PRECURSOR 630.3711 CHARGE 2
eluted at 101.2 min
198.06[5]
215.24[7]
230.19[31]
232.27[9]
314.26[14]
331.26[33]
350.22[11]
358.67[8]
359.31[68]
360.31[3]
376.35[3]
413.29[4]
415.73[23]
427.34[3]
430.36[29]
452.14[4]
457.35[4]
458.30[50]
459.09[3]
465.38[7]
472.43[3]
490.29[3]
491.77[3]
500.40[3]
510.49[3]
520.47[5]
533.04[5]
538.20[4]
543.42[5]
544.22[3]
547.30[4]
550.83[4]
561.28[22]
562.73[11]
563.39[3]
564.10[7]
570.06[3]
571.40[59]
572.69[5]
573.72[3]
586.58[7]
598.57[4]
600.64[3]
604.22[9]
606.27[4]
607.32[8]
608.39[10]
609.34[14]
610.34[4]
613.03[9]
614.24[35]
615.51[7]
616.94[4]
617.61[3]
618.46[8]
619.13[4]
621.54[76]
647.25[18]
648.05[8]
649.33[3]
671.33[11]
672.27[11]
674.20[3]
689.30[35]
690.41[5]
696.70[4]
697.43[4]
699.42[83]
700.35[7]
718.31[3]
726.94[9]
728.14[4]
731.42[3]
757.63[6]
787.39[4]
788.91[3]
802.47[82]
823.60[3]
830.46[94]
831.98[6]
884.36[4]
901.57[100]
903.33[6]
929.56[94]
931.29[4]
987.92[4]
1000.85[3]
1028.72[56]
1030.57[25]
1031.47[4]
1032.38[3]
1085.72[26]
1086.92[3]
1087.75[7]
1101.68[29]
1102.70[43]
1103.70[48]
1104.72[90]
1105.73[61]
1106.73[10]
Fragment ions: 232.27: y(2)+ +GR, 561.28: y(5)+ +MVV, 689.30: y(6)+ +Q, 802.47: y(7)+ +I, 901.57: y(8)+ +V, 359.31: b(1)+ +[TMT6plex]-E, 458.30: b(2)+ +V, 571.40: b(3)+ +I, 699.42: b(4)+ +Q, 830.46: b(5)+ +M, 929.56: b(6)+ +V, 1028.72: b(7)+ +V, 1085.72: b(8)+ +G, 314.26: y(3)-NH3+, 413.29: y(4)-NH3+, 543.42: a(3)+, 331.26: y(3)+ or a(1)+, 430.36: y(4)+ or a(2)+, 621.54: parent-H2O++, 360.31: b(1)+ iso1, 690.41: y(6)+ iso1, 700.35: b(4)+ iso1, 1086.92: b(8)+ iso1
Sequences that fit:
  [TMT6plex]-EVIQMVVGR | 99%
Modified residues: a TMT 6/10/11-plex tag on the N-terminus | Molecular formula: C52[13C]4H99N14[15N]O15S | Explained intensity: 56% | Cleavages seen: 8 of 8 | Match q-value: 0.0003 | Protein match: WASH complex subunit 5 (PAPYR_7328, A0ABQ8UDC0) | Organism: Paratrimastix pyriformis

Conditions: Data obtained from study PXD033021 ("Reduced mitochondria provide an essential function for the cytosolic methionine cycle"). The sample was sourced from Paratrimastix pyriformis. Conditions of this sample: material: cells; tmt channels: differential centrifugation subcellular fractions (LOPIT). Enzyme: trypsin. Instrument: Orbitrap Fusion, CID. The fragment scans are low resolution (about ±0.5 m/z).